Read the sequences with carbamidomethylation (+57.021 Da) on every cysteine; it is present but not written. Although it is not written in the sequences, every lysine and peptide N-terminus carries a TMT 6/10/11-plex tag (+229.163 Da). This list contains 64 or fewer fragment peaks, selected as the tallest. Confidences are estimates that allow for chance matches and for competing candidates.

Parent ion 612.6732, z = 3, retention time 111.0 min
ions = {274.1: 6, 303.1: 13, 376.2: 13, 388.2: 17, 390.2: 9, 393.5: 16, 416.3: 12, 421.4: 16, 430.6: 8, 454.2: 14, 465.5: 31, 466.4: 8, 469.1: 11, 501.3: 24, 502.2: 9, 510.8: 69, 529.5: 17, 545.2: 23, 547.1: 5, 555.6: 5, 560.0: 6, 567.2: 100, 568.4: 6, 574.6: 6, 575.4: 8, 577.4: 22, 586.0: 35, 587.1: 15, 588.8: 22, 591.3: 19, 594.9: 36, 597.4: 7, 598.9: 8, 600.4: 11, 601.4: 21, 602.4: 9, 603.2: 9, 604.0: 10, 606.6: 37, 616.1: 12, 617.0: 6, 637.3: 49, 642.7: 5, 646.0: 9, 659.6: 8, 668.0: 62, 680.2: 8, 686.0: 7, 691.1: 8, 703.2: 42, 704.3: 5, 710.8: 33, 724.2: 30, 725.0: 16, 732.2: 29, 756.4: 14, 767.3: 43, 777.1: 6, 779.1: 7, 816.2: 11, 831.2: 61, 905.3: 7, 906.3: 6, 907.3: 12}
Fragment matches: {"y2": 303.1, "y3": 416.3, "y4": 545.2, "y5": 616.1, "y6": 703.2, "y8^2+": 465.5, "y9^2+": 529.5, "b4": 680.2, "b6": 907.3, "b7^2+": 510.8, "b8^2+": 567.2, "b11^2+": 710.8, "b12^2+": 767.3, "b13^2+": 831.2, "b3-H2O": 591.3, "b10-H2O^2+": 637.3, "p-H2O^3+": 606.6, "y6 13C": 704.3}
Candidate: YSEAVQLLSAELQR
Confidence: secure, 99%
Molecular formula: C78[13C]4H135N20[15N]O26
Calculated monoisotopic mass: 1834.9992 Da
Mass error: -0.8 ppm
Intensity explained: 48%
Bonds covered: 10 of 13
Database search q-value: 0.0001
Stretches of unproven order: Y1-A4

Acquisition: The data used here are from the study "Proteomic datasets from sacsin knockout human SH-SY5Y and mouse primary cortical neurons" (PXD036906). Taxon: Mus musculus. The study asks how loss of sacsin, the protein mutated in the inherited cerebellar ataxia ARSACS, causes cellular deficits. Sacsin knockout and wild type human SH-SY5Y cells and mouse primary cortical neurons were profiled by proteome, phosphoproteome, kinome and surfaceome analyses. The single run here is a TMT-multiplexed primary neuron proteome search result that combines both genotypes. The sample was digested using trypsin. Fragmentation | CID. The fragment scans are low resolution (about ±0.5 m/z).